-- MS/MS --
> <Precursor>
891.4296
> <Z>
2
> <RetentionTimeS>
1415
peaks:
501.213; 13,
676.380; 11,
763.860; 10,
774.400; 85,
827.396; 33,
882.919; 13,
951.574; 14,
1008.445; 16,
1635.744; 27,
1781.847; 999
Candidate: GAGAQGFSGFQPSDAKEK [low, 60%]; or other [low, 40%]
Explained peaks:
- y7, 774.400
- y16++, 827.396
- b11, 1008.445
- b17, 1635.744
- precursor-NH3++, 882.919
- precursor, 1781.847

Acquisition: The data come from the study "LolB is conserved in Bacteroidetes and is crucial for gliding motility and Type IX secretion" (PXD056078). Source organism: Flavobacterium johnsoniae. Enzymatic digestion was performed using trypsin. Run on timsTOF Pro.